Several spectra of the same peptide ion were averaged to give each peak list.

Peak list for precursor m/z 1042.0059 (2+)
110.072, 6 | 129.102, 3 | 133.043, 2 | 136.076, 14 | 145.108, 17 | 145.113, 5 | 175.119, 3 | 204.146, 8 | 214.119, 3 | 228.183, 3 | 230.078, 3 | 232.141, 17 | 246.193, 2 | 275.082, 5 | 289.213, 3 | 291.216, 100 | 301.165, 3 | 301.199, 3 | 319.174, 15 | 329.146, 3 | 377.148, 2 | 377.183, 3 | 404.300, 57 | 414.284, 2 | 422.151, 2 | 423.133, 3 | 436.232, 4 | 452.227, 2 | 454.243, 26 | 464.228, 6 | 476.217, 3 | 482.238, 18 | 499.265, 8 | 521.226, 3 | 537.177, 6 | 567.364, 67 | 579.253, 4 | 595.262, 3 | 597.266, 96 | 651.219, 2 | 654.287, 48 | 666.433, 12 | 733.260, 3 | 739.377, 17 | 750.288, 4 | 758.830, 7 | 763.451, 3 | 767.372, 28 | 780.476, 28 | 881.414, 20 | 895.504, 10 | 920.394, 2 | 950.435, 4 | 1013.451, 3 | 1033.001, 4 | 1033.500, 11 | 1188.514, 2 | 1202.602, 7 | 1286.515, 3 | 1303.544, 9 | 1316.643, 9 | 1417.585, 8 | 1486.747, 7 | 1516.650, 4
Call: (itraq4)-SSYDGLNC(cam)FDNVYIK(itraq4) (near certain, 99%)
Modifications: an iTRAQ 4-plex tag on the N-terminus, carbamidomethylation on C8 and an iTRAQ 4-plex tag on K15
Molecular formula: C87[13C]6H139N21[15N]2O29S
Protein: Merozoite surface protein P92 (PF92, Q8ID66)
Organism: Plasmodium falciparum
Order not shown by the fragments: C8-F9
Peak identities: 291.216: y1, 597.266: b4, 567.364: y3, 404.300: y2, 654.287: b5, 767.372: b6, 780.476: y5, 454.243: a3, 881.414: b7, 482.238: b3, 232.141: b1, 739.377: a6, 145.108: whole tag, 319.174: b2, 136.076: immonium Y, 666.433: y4, 1033.500: precursor-NH3^2+, 895.504: y6, 1316.643: y9, 1303.544: b10, 204.146: a1, 1417.585: b11, 1202.602: y8, 1486.747: y11, 464.228: b3-H2O, 537.177: int NC(cam)FD, 275.082: int NC(cam), 1516.650: b12, 1033.001: precursor-H2O^2+, 579.253: b4-H2O, 329.146: int DNV, 423.133: int C(cam)FD, 476.217: int FDNV, 214.119: int NV, 377.183: int NVY, 301.165: b2-H2O, 1286.515: b10-NH3, 230.078: int DN, 763.451: y5-NH3, 1188.514: b9, 422.151: int NC(cam)F, 133.043: immonium C(cam), 377.148: int FDN

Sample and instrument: Organism(s): Plasmodium falciparum. Fragmentation type: HCD.